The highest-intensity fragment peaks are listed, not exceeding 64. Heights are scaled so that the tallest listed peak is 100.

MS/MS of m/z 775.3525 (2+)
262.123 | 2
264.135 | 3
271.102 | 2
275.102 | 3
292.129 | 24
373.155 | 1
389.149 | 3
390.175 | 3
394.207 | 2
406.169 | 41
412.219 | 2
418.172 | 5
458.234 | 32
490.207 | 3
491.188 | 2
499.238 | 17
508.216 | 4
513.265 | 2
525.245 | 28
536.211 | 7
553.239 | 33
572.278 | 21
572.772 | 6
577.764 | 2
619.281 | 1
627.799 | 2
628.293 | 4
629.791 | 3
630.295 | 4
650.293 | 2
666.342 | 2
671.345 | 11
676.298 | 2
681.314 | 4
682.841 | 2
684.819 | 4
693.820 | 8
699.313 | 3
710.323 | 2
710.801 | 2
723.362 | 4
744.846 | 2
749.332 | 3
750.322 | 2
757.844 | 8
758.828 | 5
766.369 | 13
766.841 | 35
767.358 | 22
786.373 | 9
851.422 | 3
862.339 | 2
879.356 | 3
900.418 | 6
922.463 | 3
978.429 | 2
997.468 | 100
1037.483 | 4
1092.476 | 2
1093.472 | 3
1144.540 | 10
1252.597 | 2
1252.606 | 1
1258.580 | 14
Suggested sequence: YQNFPNDVNPGER
Assignment confidence: very high
Close rivals: n/a
Chemical formula: C67H96N20O23 | Share of listed intensity explained: 78% | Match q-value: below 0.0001 | Observed mass: 1548.690 Da
Peaks accounted for:
  458.234 y(4)
  572.278 y(5)
  671.345 y(6)
  786.373 y(7)
  900.418 y(8)
  997.468 y(9)
  499.238 y(9)^2+
  1144.540 y(10)
  572.772 y(10)^2+
  1258.580 y(11)
  629.791 y(11)^2+
  693.820 y(12)^2+
  292.129 b(2)
  406.169 b(3)
  553.239 b(4)
  650.293 b(5)
  879.356 b(7)
  978.429 b(8)
  1092.476 b(9)
  684.819 y(12)-H2O^2+
  275.102 b(2)-NH3
  389.149 b(3)-NH3
  536.211 b(4)-NH3
  862.339 b(7)-NH3
  264.135 a(2)
  525.245 a(4)
  766.841 precursor-NH3^2+
  390.175 internal QNF
  630.295 y(11)^2+ isotope
  1093.472 b(9) isotope

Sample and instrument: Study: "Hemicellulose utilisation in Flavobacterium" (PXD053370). Sample species: Flavobacterium sp. F52. Recorded for this sample: material: whole cells; medium: minimal A medium with glucose. Protein digestion was performed with trypsin. Spectrometer: Orbitrap Fusion.